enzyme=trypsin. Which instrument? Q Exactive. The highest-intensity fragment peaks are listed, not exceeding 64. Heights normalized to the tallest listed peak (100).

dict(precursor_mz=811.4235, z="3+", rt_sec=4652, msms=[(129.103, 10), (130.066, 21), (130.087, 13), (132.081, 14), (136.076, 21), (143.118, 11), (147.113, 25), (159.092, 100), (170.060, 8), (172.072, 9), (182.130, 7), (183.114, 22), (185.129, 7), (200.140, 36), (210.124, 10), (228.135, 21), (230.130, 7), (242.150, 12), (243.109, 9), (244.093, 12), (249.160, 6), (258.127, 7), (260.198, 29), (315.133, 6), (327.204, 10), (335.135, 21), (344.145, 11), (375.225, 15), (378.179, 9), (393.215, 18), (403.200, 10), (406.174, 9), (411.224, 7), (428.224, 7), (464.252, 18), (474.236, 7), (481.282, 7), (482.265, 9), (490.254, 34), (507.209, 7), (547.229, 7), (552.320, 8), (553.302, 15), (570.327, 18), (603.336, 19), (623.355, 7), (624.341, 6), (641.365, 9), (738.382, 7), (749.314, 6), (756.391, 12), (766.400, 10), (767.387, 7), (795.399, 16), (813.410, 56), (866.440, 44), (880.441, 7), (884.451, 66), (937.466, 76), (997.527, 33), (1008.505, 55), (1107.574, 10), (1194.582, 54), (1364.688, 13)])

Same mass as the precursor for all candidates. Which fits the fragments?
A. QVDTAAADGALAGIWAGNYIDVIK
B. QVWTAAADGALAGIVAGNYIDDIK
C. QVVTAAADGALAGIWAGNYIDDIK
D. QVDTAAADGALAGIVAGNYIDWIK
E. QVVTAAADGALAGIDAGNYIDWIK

Choose C, QVVTAAADGALAGIWAGNYIDDIK. Count of matched b and y ions: 3 for A, 11 for B, 19 for C, 4 for D and 13 for E.

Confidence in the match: 99%
Fragment matches: y1-H2O 129.103, y1-NH3 130.087, Imm-Y 136.076, y1 147.113, Imm-W 159.092, internal-GN 172.072, internal-AL 185.129, a2 200.140, b2-H2O 210.124, b2 228.135, internal-GAL 242.150, internal-AGN 243.109, internal-ADG 244.093, y2 260.198, internal-AADG 315.133, b3 327.204, internal-GNY 335.135, internal-IDD 344.145, y3 375.225, internal-AGNY 406.174, b4-NH3 411.224, b5-H2O 481.282, b5-NH3 482.265, y4 490.254, internal-YIDD 507.209, b6-H2O 552.320, b6-NH3 553.302, b6 570.327, y5 603.336, b7-H2O 623.355, b7-NH3 624.341, b7 641.365, b8-H2O 738.382, b8 756.391, y6 766.400, b9-H2O 795.399, b9 813.410, b10-H2O 866.440, y7 880.441, b10 884.451, y8 937.466, b11 997.527, y9 1008.505, b13-H2O 1107.574, y10 1194.582, y12 1364.688